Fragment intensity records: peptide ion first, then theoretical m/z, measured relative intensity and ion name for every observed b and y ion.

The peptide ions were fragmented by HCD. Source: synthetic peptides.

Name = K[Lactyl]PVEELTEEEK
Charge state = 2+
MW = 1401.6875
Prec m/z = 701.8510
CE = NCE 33
1202.5787 100 = y10
1006.4575 96 = y8
1105.5259 66 = y9
397.2445 58 = b3
601.7930 49 = y10^2
877.4149 37 = y7
298.1761 26 = b2
147.1128 25 = y1
635.2883 24 = y5
748.3723 24 = y6
405.1980 16 = y3
276.1554 13 = y2
534.2406 12 = y4
655.3297 11 = b5
526.2871 11 = b4
998.5041 10 = b8
768.4138 9 = b6
1127.5466 8 = b9
869.4615 4 = b7
1256.5892 3 = b10
435.2344 2 = b7^2
328.1685 2 = b5^2
END

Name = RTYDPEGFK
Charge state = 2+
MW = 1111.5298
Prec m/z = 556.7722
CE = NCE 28
536.2463 100 = b4
577.2980 68 = y5
819.3632 27 = b7
351.2027 19 = y3
966.4316 18 = b8
762.3417 17 = b6
147.1128 14 = y1
294.1812 7 = y2
381.6745 3 = b6^2
410.1852 3 = b7^2
480.2453 2 = y4
633.2991 2 = b5
956.4360 2 = y8
421.2194 1 = b3
855.3883 1 = y7
END

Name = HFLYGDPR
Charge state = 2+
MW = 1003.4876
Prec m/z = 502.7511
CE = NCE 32
272.1717 100 = y2
285.1346 28 = b2
733.3304 11 = b6
175.1190 9 = y1
398.2187 6 = b3
720.3675 5 = y6
867.4359 3 = y7
561.2820 2 = b4
607.2834 1 = y5
END

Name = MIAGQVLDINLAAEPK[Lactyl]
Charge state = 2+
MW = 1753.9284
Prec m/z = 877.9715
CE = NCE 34
1155.6256 100 = y10
245.1318 64 = b2
1042.5415 54 = y9
1254.6940 46 = y11
927.5146 31 = y8
814.4305 27 = y7
1510.8112 27 = y14
587.3035 26 = y5
316.1689 20 = b3
516.2664 19 = y4
1439.7562 17 = b14
1439.7740 17 = y13
501.2490 15 = b5
445.2293 12 = y3
700.3876 11 = y6
600.3174 10 = b6
373.1904 9 = b4
828.4284 7 = b8
1382.7526 7 = y12
1239.6765 4 = b12
END

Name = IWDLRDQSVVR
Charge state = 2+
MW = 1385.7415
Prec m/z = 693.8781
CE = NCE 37
486.7829 100 = y8^2
175.1190 38 = y1
588.3464 24 = y5
703.3734 17 = y6
799.4097 11 = b6
415.1976 9 = b3
300.1707 7 = b2
1014.5003 7 = b8
1113.5687 7 = b9
544.2964 6 = y9^2
460.2878 5 = y4
637.3360 5 = y10^2
1212.6372 5 = b10
274.1874 4 = y2
430.2408 4 = y7^2
684.3828 4 = b5
373.2558 2 = y3
927.4683 2 = b7
END

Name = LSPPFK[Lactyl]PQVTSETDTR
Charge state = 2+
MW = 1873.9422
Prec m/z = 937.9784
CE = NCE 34
1133.5433 100 = y10
837.9203 85 = y14^2
276.1666 34 = y2
175.1190 20 = y1
542.2973 20 = b5
1577.7805 10 = y13
1333.6594 9 = y11
789.3939 8 = y13^2
298.1761 6 = b3
809.3635 6 = y7
742.4134 6 = b6
1480.7278 5 = y12
967.5247 4 = b8
708.3159 3 = y6
492.2412 3 = y4
201.1234 3 = b2
395.2289 2 = b4
908.4319 2 = y8
END

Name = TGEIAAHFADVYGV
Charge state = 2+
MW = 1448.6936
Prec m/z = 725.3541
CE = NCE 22
1112.5371 100 = b11
338.1711 67 = y3
175.1077 34 = y2
556.7722 32 = b11^2
1013.4687 26 = b10
666.8146 25 = b13^2
1275.6005 25 = b12
638.3038 19 = b12^2
507.2380 15 = b10^2
288.1190 9 = b3
898.4418 8 = b9
543.2773 7 = b6
1049.5051 7 = y10
1332.6219 7 = b13
437.2395 5 = y4
118.0863 4 = y1
401.2031 4 = b4
978.4680 4 = y9
552.2664 3 = y5
680.3362 3 = b7
827.4046 3 = b8
1162.5891 3 = y11
159.0764 2 = b2
472.2402 2 = b5
907.4308 2 = y8
END

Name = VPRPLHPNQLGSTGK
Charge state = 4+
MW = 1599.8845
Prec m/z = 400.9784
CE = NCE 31
520.2934 100 = b9^2
700.4253 99 = b6
456.2641 96 = b8^2
449.2354 93 = y5
204.1343 45 = y2
305.1819 32 = y3
392.2140 30 = y4
147.1128 19 = y1
350.7163 15 = b6^2
563.3664 15 = b5
451.2405 8 = y9^2
562.3195 8 = y6
353.2296 5 = b3
501.2793 5 = y14^3
605.3462 4 = b11^2
911.5210 4 = b8
347.1980 3 = b9^3
576.8354 3 = b10^2
196.6106 2 = y4^2
197.1284 2 = b2
304.5118 2 = b8^3
399.2427 2 = b7^2
804.4210 2 = y8
END

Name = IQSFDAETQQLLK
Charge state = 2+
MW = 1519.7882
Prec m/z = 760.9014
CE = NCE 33
1279.6528 100 = y11
242.1499 78 = b2
1045.5524 37 = y9
930.5255 36 = y8
730.4457 32 = y6
859.4883 26 = y7
1192.6208 26 = y10
147.1128 24 = y1
329.1819 21 = b3
501.3395 15 = y4
260.1969 14 = y2
373.2809 13 = y3
629.3981 12 = y5
1020.4633 8 = b9
640.3301 3 = y11^2
1407.7114 2 = y12
430.2478 2 = y7^2
END

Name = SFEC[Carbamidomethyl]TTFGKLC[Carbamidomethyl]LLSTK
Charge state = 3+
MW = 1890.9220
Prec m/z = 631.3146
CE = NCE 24
829.4180 100 = y14^2
764.8967 42 = y13^2
235.1077 25 = b2
684.8814 18 = y12^2
634.3575 13 = y11^2
364.1503 7 = b3
510.2995 7 = y9^2
583.8337 7 = y10^2
721.3913 4 = y6
147.1128 3 = y1
902.9523 3 = y15^2
335.1925 2 = y3
448.2766 2 = y4
524.1810 2 = b4
561.3607 2 = y5
834.4753 2 = y7
248.1605 1 = y2
1019.5918 1 = y9
END

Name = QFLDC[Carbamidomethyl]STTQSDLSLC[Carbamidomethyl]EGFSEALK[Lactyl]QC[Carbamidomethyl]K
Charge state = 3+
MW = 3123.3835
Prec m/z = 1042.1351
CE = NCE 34
1239.6038 100 = y10
147.1128 96 = y1
389.2183 57 = b3
751.3079 51 = b6
END

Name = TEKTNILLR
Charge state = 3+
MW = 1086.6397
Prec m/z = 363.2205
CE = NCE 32
401.2871 100 = y3
288.2030 71 = y2
175.1190 52 = y1
729.4617 32 = y6
628.4141 20 = y5
574.2831 17 = b5
514.3712 13 = y4
460.2402 8 = b4
231.0975 7 = b2
429.2820 5 = y7^2
359.1925 4 = b3
687.3672 4 = b6
201.1472 3 = y3^2
END

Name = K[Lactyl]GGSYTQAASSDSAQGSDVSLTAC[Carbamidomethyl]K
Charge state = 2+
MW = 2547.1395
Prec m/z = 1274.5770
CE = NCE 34
402.1983 100 = b4
315.1663 98 = b3
1037.4932 83 = y10
565.2617 62 = b5
258.1448 51 = b2
865.4050 45 = b8
794.3679 35 = b7
666.3093 29 = b6
936.4421 29 = b9
147.1128 27 = y1
1225.5331 21 = b12
1023.4742 20 = b10
END

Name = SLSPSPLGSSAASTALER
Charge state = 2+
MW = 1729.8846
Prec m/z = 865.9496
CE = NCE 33
1049.5222 100 = y11
1259.6591 79 = y13
630.3331 76 = y13^2
905.4687 30 = y9
992.5007 28 = y10
1443.7438 26 = y15
747.3995 24 = y7
1162.6062 23 = y12
201.1234 21 = b2
818.4366 20 = y8
1346.6910 19 = y14
722.3755 19 = y15^2
175.1190 19 = y1
676.3624 17 = y6
288.1554 14 = b3
673.8492 10 = y14^2
765.8915 10 = y16^2
1530.7759 7 = y16
589.3304 6 = y5
488.2827 5 = y4
304.1616 3 = y2
385.2082 3 = b4
417.2456 3 = y3
472.2402 3 = b5
453.2380 2 = y9^2
682.3770 2 = b7
END